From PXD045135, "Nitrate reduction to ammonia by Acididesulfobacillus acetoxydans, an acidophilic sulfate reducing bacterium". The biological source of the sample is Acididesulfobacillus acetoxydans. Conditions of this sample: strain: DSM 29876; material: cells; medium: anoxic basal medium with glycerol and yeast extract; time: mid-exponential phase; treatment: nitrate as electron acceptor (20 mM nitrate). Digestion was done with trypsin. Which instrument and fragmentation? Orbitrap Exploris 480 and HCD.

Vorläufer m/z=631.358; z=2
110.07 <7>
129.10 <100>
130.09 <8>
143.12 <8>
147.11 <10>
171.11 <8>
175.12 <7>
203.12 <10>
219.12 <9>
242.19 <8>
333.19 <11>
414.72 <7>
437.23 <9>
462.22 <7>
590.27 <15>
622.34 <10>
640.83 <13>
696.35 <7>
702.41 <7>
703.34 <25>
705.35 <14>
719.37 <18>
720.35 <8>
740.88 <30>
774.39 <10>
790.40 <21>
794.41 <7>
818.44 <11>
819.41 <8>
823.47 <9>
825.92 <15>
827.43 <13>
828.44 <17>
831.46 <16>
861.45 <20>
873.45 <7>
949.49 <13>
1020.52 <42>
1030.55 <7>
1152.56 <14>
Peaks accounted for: [(175.12, "y(1)"), (333.19, "y(3)"), (719.37, "y(7)"), (818.44, "y(8)"), (949.49, "y(9)"), (1020.52, "y(10)"), (242.19, "b(2)")]
Hits: {"LKAMVASLDGTR": "99%"}
PTMs: none
Chemical formula: C53H96N16O17S
Explained intensity: 19%
Backbone bonds with an ion: 6 of 11
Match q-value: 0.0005
Taxon: Acididesulfobacillus acetoxydans
Order taken from the database: L1-K2, A6-D9, G10-T11